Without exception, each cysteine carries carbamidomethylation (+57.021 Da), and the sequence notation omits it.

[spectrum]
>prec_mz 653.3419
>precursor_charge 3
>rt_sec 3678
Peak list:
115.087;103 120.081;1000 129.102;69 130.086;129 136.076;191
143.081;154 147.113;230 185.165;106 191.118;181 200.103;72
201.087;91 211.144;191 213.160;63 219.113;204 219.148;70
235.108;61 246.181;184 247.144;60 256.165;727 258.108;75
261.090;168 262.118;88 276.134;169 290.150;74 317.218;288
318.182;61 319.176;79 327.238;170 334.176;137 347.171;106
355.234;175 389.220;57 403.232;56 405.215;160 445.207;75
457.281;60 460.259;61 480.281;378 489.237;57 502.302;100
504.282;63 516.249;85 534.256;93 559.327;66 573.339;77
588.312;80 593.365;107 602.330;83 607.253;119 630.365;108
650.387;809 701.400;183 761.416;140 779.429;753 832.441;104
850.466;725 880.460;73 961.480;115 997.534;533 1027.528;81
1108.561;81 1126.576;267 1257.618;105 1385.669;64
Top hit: AALVFAGAMEFAEGLYAVK (99%)
Mods: none; Molecular formula: C92H140N20O25S; Monoisotopic mass: 1957.0019 Da; Precursor error: +1.0 ppm; Protein match: Malonyl-CoA-acyl carrier protein transacylase, mitochondrial (MCAT, Q8IVS2); Residues: 158-176; Species: Homo sapiens; Residues whose order the peaks leave open: none
Identified fragments:
| m/z | ion |
|---|---|
| 120.08 | immonium F |
| 650.39 | y6 |
| 779.43 | y7 |
| 256.17 | b3 |
| 850.47 | y8 |
| 997.53 | y9 |
| 480.28 | y4 |
| 317.22 | y3 |
| 1126.58 | y10 |
| 147.11 | y1 |
| 219.11 | int FA |
| 136.08 | immonium Y |
| 246.18 | y2 |
| 701.40 | b8 |
| 191.12 | int FA-28 |
| 355.23 | b4 |
| 327.24 | a4 |
| 276.13 | int FAG |
| 261.09 | int ME |
| 405.22 | int GLYA |
| 143.08 | b2 |
| 761.42 | y7-18 |
| 334.18 | int GLY |
| 130.09 | y1-17 |
| 961.48 | b10 |
| 630.37 | b7 |
| 593.37 | y5 |
| 347.17 | int FAGA |
| 185.17 | int LV-28 |
| 1257.62 | y11 |
| 832.44 | b9 |
| 115.09 | a2 |
| 502.30 | b5 |
| 201.09 | int AE |
| 573.34 | b6 |
| 258.11 | int AEG |
| 200.10 | int AGA |
| 219.15 | int VF-28 |
| 129.10 | y1-18 |
| 1385.67 | y13 |
| 213.16 | int LV |
| 235.11 | int YA |
| 318.18 | int VFA |
| 247.14 | int VF |

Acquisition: Sample from Homo sapiens. Fragmentation method: HCD.